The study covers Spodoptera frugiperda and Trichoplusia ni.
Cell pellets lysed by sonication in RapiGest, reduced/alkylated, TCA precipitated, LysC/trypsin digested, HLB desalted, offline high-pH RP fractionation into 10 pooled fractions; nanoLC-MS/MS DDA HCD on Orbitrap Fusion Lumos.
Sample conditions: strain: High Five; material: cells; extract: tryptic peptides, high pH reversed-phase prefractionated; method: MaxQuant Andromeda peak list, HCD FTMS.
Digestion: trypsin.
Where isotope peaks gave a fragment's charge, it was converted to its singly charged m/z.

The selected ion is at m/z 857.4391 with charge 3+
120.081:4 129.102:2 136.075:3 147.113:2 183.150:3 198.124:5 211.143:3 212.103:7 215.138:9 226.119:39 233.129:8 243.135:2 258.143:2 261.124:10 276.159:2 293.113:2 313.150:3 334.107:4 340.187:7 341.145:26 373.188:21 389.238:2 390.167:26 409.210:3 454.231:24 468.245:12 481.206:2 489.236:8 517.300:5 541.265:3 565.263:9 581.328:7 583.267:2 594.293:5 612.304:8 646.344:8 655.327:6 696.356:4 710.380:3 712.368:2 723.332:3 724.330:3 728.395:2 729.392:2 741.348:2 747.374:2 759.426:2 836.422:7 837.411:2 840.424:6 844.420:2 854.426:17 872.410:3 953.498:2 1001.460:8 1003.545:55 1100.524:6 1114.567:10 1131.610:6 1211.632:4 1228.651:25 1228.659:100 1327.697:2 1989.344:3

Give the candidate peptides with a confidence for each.
1. ELPNELSAPYEVPQFPIEQIEK (confidence 99%)

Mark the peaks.
120.081 Imm-F, 129.102 y1-H2O, 136.075 Imm-Y, 147.113 y1, 183.150 int(LP-CO), 198.124 int(PQ-CO), 211.143 int(LP), 212.103 int(PN), 215.138 a2, 226.119 int(PQ), 233.129 int(PY-CO), 243.135 b2, 258.143 y2-H2O, 261.124 int(PY), 276.159 y2, 293.113 int(YE), 340.187 b3, 341.145 int(PNE), 373.188 int(PQF), 389.238 y3, 390.167 int(PYE), 454.231 b4, 468.245 int(PIEQ), 489.236 int(PYEV), 517.300 y4, 541.265 int(PNELS), 565.263 b5-H2O, 581.328 int(PIEQI), 583.267 b5, 612.304 int(PNELSA), 646.344 y5, 696.356 b6, 712.368 int(PQFPIE), 759.426 y6, 836.422 b8-H2O, 837.411 b8-NH3, 854.426 b8, 1003.545 y8, 1114.567 y9-NH3, 1131.610 y9, 1211.632 y10-NH3, 1228.659 y10

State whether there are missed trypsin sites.
Zero missed sites.